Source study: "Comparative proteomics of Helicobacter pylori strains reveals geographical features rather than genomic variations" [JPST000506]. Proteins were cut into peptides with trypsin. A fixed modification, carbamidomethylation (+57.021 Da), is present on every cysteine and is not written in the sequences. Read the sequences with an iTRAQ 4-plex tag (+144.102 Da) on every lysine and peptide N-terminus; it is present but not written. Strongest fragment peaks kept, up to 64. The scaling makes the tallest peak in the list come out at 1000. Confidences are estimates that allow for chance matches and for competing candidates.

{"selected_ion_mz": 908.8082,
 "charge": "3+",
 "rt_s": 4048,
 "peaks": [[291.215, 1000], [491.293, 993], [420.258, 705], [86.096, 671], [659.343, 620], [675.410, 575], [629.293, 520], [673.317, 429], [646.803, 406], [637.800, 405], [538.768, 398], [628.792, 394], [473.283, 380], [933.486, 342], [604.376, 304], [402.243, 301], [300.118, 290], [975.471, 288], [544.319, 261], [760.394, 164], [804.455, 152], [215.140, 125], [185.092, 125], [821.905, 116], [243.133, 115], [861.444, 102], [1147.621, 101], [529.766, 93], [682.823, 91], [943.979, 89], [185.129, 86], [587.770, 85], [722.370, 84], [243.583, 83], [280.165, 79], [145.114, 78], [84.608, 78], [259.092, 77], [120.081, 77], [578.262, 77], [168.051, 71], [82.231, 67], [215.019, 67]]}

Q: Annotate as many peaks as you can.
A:
291.215  y1 +K
420.258  y2 +E
491.293  y3 +A
604.376  y4 +L
675.410  y5 +A
804.455  y6 +E
933.486  y7 +E
1147.621  y9 +TL
473.283  b3 +SLQ
544.319  b4 +A
659.343  b5 +D
760.394  b6 +T
861.444  b7 +T
975.471  b8 +N
402.243  y2-H2O
185.129  internal AL
215.140  internal LT
243.133  internal LE
259.092  internal EE
86.096  imm. L/I

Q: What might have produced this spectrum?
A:
1. SLQADTTNTDTALTTLEEALAEK [confident]

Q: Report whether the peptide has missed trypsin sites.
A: No.

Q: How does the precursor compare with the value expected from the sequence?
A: The theoretical value, m/z 908.8058, yields a relative error of +2.6 ppm.

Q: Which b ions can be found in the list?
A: b3, b4, b5, b6, b7 and b8.